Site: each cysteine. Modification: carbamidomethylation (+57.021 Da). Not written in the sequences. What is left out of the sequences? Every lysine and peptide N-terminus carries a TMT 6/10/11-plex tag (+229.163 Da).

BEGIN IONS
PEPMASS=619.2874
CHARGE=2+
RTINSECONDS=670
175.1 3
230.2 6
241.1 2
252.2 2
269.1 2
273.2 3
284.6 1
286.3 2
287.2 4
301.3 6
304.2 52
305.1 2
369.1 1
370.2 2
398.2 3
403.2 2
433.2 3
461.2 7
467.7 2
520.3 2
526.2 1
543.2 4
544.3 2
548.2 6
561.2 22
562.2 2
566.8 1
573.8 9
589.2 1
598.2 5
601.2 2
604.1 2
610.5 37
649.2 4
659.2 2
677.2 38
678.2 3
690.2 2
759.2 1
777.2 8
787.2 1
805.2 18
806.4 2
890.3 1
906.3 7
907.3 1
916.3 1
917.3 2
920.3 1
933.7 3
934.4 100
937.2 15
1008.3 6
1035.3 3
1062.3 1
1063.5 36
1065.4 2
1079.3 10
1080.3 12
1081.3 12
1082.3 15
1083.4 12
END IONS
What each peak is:
- y_1 +R, 175.1
- y_2 +E, 304.2
- y_4 +QE, 561.2
- y_5 +E, 690.2
- y_7 +CS, 937.2
- b_1 +A, 301.3
- b_2 +C, 461.2
- b_3 +S, 548.2
- b_4 +E, 677.2
- b_5 +Q, 805.2
- b_6 +E, 934.4
- b_7 +E, 1063.5
- y_4-H2O, 543.2
- b_4-H2O, 659.2
- b_6-NH3, 917.3
- a_1, 273.2
- a_4, 649.2
- a_6, 906.3
- p-H2O^2+, 610.5
- y_4 iso1, 562.2
- b_4 iso1, 678.2
- b_5 iso1, 806.4
Putative peptide: ACSEQEER
Est. probability: 99%
Mods: only the fixed ones | Calculated monoisotopic mass: 1236.5608 Da | Mass error: -0.4 ppm | Intensity explained: 71% | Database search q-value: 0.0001 | Taxon: Mus musculus

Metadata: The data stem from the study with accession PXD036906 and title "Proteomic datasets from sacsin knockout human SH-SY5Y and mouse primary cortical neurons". The specimen is from Mus musculus. Digestion of the proteins employed trypsin. Acquired with CID fragmentation. Fragment tolerance: 0.5 m/z.